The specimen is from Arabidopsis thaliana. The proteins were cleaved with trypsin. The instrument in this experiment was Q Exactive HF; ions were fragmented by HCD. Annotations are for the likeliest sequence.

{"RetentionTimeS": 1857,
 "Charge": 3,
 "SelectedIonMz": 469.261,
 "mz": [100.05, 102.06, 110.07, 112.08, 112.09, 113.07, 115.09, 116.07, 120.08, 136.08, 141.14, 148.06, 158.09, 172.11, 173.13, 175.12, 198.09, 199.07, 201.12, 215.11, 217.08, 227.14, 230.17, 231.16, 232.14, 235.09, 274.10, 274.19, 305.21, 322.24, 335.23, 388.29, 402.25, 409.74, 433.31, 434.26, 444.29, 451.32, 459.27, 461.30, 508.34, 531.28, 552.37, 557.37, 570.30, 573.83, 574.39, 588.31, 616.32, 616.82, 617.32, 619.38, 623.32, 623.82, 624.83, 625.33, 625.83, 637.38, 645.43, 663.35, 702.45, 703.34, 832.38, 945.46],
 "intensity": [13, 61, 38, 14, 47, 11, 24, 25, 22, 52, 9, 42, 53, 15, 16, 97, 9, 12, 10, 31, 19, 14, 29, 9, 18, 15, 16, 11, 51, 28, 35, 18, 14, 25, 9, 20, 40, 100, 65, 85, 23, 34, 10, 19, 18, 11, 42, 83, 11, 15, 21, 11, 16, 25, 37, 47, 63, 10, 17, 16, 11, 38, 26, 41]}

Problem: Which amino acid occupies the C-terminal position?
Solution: Arginine, symbol R.

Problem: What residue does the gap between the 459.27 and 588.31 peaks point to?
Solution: Between the peaks lies a gap of 129.04, matching glutamate (E), for which the residue mass is 129.04.

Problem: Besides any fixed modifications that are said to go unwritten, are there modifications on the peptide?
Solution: Yes, modified as follows: a TMTpro tag on the N-terminus.

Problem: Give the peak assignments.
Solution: 175.12 y_1 +R, 232.14 y_2 +G, 402.25 y_4 +GL, 459.27 y_5 +G, 588.31 y_6 +E, 703.34 y_7 +D, 832.38 y_8 +E, 945.46 y_9 +L, 231.16 b_1 2+ +[TMTpro]-R, 409.74 b_4 2+ +LED, 531.28 b_7 2+ +EGG, 158.09 y_1-NH3, 215.11 y_2-NH3, 570.30 y_6-H2O, 557.37 b_2-NH3, 102.06 Imm-E, 112.09 Imm-R-NH3, 305.21 tag ion

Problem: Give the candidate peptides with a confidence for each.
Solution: [TMTpro]-RLEDEGGLGR 0.99